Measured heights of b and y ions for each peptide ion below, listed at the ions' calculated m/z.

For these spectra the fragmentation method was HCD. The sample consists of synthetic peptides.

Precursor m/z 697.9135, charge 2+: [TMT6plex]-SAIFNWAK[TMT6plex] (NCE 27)
  501.323=10000 b3
  376.276=7100 y1
  388.239=6099 b2
  894.503=6099 y5
  447.313=5601 y2
  747.435=5400 y4
  648.392=4700 b4
  633.392=3899 y3
  317.202=3601 b1
  762.435=3401 b5
  948.514=2400 b6
  1019.551=2000 b7
  1007.588=1899 y6
  1078.625=1700 y7

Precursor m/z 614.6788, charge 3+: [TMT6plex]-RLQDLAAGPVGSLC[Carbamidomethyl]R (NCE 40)
  371.724=10000 b4^2+
  592.287=4600 y5
  527.814=2900 b8^2+
  175.119=2700 y1
  845.430=2600 y8
  691.356=2500 y6
  463.785=2400 b6^2+
  428.266=2000 b5^2+
  742.441=2000 b4
  788.408=1899 y7
  916.467=1899 y9
  1054.621=1400 b8
  987.504=1100 y10
  926.562=1000 b6
  1100.588=1000 y11
  499.303=800 b7^2+
  855.525=800 b5
  314.211=600 b3^2+
  386.271=500 b1
  394.708=500 y7^2+
  535.266=500 y4
  576.340=500 b9^2+
  654.385=500 b11^2+
  997.599=500 b7
  193.639=400 b1^2+
  335.150=400 y2
  625.875=400 b10^2+
  448.234=300 y3
  627.414=300 b3
  697.901=300 b12^2+
  250.181=200 b2^2+
  754.443=200 b13^2+
  834.459=200 b14^2+
  1215.615=200 y12

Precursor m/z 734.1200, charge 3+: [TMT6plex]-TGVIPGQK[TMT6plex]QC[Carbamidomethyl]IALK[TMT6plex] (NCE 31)
  800.984=10000 y10^2+
  600.392=4800 b4
  487.308=2800 b3
  857.526=2300 y11^2+
  935.571=2000 y13^2+
  376.276=1600 y1
  560.397=1600 y3
  856.500=1600 b12^2+
  620.395=1500 b8^2+
  684.424=1500 b9^2+
  764.440=1400 b10^2+
  820.982=1300 b11^2+
  913.042=1300 b13^2+
  833.512=1100 y5
  331.218=1000 b1
  659.918=1000 y7^2+
  489.360=900 y2
  961.570=700 y6
  388.239=600 b2
  673.481=600 y4
  1600.961=500 y10
  752.458=400 y9^2+
  907.060=400 y12^2+
  723.947=300 y8^2+
  882.525=300 b7
  754.466=200 b6
  697.445=100 b5

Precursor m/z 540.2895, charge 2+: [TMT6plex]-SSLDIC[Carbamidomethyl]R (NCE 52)
  175.119=10000 y1
  632.345=6602 b4
  404.234=4800 b2
  448.234=3899 y3
  317.202=2900 b1
  335.150=1700 y2
  517.318=1600 b3
  563.261=300 y4
  763.377=200 y6

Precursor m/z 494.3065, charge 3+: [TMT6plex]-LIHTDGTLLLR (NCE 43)
  343.254=10000 b1
  456.338=10000 b2
  175.119=3403 y1
  672.440=3403 y6
  787.467=1489 y7
  297.202=1383 b3^2+
  514.371=1170 y4
  401.287=1064 y3
  288.203=851 y2
  593.397=851 b3
  888.515=851 y8
  433.750=745 b6^2+
  347.726=638 b4^2+
  405.240=638 b5^2+
  615.419=425 y5
  484.274=319 b7^2+

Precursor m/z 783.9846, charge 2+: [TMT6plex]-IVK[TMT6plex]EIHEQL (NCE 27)
  654.408=10000 b7^2+
  718.437=9702 b8^2+
  589.887=5498 b6^2+
  526.262=2200 y4
  1041.707=1700 b5
  928.623=1600 b4
  343.254=1200 b1
  639.346=1000 y5
  521.357=900 b5^2+
  1224.715=900 y8
  442.323=500 b2
  464.815=500 b4^2+
  1125.646=500 y7
  1178.766=500 b6
  768.389=400 y6
  612.861=300 y8^2+
  799.581=300 b3
  260.160=200 y2
  389.203=200 y3

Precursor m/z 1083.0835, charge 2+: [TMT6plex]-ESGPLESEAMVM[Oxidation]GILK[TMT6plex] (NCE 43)
  376.276=10000 y1
  359.213=7598 b1
  489.360=5498 y2
  446.245=5098 b2
  503.266=5098 b3
  842.446=4500 b6
  713.403=4099 b5
  1058.520=3201 b8
  1129.557=3101 b9
  659.465=2900 y4
  600.319=1801 b4
  929.478=1700 b7
  1260.598=1100 b10
  602.444=1000 y3
  1359.666=500 b11

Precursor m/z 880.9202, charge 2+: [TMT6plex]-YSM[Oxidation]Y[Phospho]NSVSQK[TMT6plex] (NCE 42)
  591.366=10000 y3
  393.234=9902 b1
  376.276=9302 y1
  480.266=6099 b2
  504.334=4199 y2
  690.435=2800 y4
  777.467=2600 y5
  891.510=1500 y6
  1134.539=600 y7
  627.301=500 b3